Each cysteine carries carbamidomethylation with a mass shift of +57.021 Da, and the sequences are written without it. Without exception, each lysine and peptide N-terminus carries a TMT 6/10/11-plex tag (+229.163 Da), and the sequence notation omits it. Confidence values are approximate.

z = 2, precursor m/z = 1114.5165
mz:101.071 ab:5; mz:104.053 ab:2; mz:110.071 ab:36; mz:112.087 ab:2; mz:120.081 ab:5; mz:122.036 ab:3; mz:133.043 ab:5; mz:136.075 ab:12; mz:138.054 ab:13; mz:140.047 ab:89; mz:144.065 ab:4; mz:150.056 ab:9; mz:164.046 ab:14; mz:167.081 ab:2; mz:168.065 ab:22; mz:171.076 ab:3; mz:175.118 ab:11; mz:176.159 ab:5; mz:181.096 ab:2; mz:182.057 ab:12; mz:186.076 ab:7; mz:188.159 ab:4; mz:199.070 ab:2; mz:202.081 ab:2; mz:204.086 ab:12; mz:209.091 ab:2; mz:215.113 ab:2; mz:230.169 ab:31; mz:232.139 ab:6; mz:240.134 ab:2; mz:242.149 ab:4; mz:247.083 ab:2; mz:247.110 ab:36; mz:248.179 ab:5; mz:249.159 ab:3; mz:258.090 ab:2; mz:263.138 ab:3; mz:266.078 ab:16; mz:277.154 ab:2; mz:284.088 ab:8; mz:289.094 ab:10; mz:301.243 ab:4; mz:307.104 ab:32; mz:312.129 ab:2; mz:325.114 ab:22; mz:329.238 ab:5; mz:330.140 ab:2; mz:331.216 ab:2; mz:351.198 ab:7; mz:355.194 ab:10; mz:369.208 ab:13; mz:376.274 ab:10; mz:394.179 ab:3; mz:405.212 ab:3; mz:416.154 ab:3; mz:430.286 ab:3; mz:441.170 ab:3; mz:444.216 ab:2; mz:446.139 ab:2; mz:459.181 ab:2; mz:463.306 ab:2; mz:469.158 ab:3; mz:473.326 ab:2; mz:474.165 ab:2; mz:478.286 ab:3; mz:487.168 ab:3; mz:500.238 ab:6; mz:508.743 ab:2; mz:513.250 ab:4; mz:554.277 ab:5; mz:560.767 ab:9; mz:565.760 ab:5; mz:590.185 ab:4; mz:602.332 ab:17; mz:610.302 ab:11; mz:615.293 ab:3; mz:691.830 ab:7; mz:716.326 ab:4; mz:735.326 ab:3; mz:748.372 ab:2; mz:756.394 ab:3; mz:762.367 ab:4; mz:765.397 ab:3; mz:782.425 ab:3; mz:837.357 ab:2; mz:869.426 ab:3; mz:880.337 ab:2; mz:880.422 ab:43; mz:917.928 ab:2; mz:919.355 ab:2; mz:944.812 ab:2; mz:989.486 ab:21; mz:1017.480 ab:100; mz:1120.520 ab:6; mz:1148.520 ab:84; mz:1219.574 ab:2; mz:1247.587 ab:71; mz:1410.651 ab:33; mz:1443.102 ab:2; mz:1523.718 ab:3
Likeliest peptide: VTGDYDHMVYLQSNEPM, near certain, 99%
Error: +2.5 ppm; Explained intensity: 55%; Backbone bonds with an ion: 12 of 16; Species: Nematostella vectensis; Measured neutral mass: 2227.018 Da
Labelled peaks:
immonium Q: 101.071
immonium M: 104.053
immonium H: 110.071
immonium Y: 136.075
y1: 150.056
int. SN: 202.081
tag ion: 230.169
int. LQ: 242.149
y2: 247.110
int. YL-CO: 249.159
int. VY: 263.138
int. YL: 277.154
a1: 301.243
int. QSN-H2O: 312.129
b1: 329.238
int. QSN: 330.140
int. MVY: 394.179
int. YLQ: 405.212
int. YDH: 416.154
b2: 430.286
int. QSNE: 459.181
b8-H2O^2+: 565.760
b4: 602.332
b9-H2O^2+: 615.293
b11^2+: 762.367
b5: 765.397
b6: 880.422
b14-H2O^2+: 917.928
a7: 989.486
b7: 1017.480
a8: 1120.520
b8: 1148.520
b9: 1247.587
b10: 1410.651

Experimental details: The material is from Nematostella vectensis. Protein cleavage by trypsin. Run on Q Exactive.